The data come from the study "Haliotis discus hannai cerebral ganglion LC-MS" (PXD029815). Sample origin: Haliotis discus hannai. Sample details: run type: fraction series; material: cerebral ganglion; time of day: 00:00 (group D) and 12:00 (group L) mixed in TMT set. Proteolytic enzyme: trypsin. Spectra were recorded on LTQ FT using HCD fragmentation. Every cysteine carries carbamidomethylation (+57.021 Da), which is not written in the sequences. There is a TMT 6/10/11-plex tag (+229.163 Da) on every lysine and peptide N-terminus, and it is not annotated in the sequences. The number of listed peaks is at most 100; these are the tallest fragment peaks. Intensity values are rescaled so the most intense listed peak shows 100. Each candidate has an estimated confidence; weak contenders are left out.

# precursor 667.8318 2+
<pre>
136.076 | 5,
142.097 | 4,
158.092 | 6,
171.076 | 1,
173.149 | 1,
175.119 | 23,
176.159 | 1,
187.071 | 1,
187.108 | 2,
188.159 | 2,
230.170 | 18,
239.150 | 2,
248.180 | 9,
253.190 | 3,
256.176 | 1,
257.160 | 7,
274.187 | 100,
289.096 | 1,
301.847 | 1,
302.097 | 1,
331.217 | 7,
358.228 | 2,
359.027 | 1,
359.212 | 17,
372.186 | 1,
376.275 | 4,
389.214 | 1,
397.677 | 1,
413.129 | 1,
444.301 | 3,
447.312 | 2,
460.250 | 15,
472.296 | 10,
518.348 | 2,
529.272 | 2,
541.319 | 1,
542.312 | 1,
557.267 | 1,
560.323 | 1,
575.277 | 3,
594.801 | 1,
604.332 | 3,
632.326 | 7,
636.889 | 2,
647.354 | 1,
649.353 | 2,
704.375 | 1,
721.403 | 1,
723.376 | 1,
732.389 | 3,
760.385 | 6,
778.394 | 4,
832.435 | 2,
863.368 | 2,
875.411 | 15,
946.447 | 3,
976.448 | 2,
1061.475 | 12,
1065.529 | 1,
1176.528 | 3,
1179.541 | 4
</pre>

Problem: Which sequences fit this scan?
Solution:
* ELCQN[Deamidated]ADVR	very high

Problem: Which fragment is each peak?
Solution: y1 = 175.119; y2 = 274.187; y3 = 389.214; y4 = 460.250; y5 = 575.277; y7 = 863.368; y8 = 976.448; b1 = 359.212; b2 = 472.296; b3 = 632.326; b4 = 760.385; b5 = 875.411; b6 = 946.447; b7 = 1061.475; y1-NH3 = 158.092; y2-H2O = 256.176; y2-NH3 = 257.160; y3-NH3 = 372.186; y5-H2O = 557.267; a1 = 331.217; a2 = 444.301; a3 = 604.332; a4 = 732.389; int. N[Deamidated]A = 187.071; int. CQ = 289.096; int. N[Deamidated]AD = 302.097; whole tag = 230.170

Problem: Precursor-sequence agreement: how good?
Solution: Against the calculated m/z of 667.8322, the error is -0.6 ppm.

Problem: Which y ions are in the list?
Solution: y1, y2, y3, y4, y5, y7 and y8.

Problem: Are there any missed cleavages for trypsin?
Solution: No.